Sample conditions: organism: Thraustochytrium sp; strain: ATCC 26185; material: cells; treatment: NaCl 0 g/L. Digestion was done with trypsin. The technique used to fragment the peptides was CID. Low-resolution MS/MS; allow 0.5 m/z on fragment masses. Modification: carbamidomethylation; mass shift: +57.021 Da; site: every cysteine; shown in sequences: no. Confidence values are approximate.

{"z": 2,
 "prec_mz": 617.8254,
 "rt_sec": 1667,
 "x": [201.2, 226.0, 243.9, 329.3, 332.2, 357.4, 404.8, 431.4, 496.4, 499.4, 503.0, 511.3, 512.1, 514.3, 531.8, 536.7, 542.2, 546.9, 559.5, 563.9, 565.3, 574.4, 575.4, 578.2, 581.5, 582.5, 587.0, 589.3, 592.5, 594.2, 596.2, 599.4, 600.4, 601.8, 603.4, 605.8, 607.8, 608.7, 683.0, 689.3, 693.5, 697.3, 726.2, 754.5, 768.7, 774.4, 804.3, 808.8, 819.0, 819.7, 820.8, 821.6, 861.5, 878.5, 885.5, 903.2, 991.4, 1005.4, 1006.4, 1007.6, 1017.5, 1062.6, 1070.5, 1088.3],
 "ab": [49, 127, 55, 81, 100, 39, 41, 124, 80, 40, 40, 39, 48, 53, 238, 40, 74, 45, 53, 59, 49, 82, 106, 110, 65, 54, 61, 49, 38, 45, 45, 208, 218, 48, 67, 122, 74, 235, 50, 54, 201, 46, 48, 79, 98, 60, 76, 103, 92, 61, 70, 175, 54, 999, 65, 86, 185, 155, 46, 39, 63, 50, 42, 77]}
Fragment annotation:
y3+ +NAK 332.2
y4+ +V 431.4
y5+ +F 578.2
y6+ +D 693.5
y7+ +Q 821.6
y8+ +G 878.5
y9+ +I 991.4
y9++ 496.4
y10+ +A 1062.6
y10++ 531.8
b6+ 542.2
b9+ +DFV 903.2
b10+ +N 1017.5
y2-NH3+ 201.2
y8-NH3+ 861.5
b3-H2O+ 226.0
b9-H2O+ 885.5
b11-H2O+ 1070.5
a4+ 329.3
p-H2O++ 608.7
Peptide call: ATAIGQDFVNAK
Confidence: near certain, 99%
Competing matches: n/a
Formula: C54H87N15O18
Monoisotopic mass: 1233.6354 Da
Mass error: +0.7 ppm
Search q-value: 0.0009
Precursor neutral mass: 1233.636 Da
Residues the ladder does not order: A1-T2, A11-K12